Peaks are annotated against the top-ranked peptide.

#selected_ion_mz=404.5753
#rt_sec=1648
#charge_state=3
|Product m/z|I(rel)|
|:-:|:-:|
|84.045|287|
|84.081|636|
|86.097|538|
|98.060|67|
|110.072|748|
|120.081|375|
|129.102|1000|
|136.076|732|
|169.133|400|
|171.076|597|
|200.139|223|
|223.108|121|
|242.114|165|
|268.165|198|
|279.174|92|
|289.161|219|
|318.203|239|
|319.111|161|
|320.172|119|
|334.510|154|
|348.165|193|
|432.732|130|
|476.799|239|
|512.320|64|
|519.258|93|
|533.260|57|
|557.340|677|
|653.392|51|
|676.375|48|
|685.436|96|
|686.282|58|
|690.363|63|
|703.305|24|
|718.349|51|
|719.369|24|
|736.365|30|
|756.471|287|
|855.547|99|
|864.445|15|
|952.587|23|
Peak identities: 84.081 -> immonium K-NH3, 86.097 -> immonium L/I, 171.076 -> b2-H2O, 242.114 -> b3-H2O, 268.165 -> int. APV, 279.174 -> y5^2+, 318.203 -> y9^3+, 476.799 -> y9^2+, 512.320 -> y10^2+, 557.340 -> y5, 685.436 -> y6, 756.471 -> y7, 855.547 -> y8, 952.587 -> y9
Match: STAPVAKPLATR (99%)
Mods: none
Molecular formula: C53H94N16O16
Theoretical neutral mass: 1210.7034 Da
Error: +0.6 ppm
Bond coverage: 6 of 11
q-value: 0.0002
Protein: Polycomb protein Suz12 (Suz12, Q80U70)
Species: Mus musculus
Observed mass: 1210.704 Da
Residues the ladder does not order: S1-T2, P8-R12

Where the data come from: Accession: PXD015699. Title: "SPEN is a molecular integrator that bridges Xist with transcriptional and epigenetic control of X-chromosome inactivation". The sample was taken from Mus musculus. Nuclear extracts from 50 million cells, sonication and Benzonase digestion, overnight GFP-trap magnetic agarose immunoprecipitation, five washes. Conditions of this sample: material: nuclear extract; extract: GFP-trap immunoprecipitate. Protease for the digest: trypsin. For these measurements the instrument was Q Exactive HF-X and fragmentation was done by HCD.